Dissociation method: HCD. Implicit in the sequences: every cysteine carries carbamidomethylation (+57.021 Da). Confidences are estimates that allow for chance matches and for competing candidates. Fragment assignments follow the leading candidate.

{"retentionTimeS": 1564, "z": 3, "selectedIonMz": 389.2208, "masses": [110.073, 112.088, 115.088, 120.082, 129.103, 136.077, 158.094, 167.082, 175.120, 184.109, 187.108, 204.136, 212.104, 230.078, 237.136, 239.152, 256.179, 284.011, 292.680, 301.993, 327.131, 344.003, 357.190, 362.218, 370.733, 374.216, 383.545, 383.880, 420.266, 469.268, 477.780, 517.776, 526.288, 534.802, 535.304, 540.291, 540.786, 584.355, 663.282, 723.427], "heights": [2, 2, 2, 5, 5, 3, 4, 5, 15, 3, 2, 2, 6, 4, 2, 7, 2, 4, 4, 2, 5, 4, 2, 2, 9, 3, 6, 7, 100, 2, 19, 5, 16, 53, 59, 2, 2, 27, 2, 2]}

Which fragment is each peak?
175.120 is y1 +R; 374.216 is y3 +QA; 584.355 is y5 +PI; 292.680 is y5++; 370.733 is y6++ +R; 420.266 is y7++ +V; 477.780 is y8++ +D; 534.802 is y9++ +N; 212.104 is b2 +PN; 327.131 is b3 +D; 158.094 is y1-NH3; 357.190 is y3-NH3; 723.427 is y6-NH3; 362.218 is y6-NH3++; 469.268 is y8-NH3++; 526.288 is y9-NH3++; 184.109 is a2; 383.545 is precursor-NH3+++; 230.078 is internal ND; 256.179 is internal VR; 112.088 is immonium R-NH3; 383.880 is precursor-NH3+++ 13C; 535.304 is y9++ 13C

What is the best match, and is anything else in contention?
1) PNDVRPIQAR [0.99]

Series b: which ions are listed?
b2 and b3.

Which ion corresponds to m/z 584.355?
The peak at m/z 584.355 belongs to y5, i.e. the last 5 residues (PIQAR), charge 1+.

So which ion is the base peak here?
The identity of the m/z 420.266 peak is y7++: the last 7 residues (VRPIQAR), charge 2+.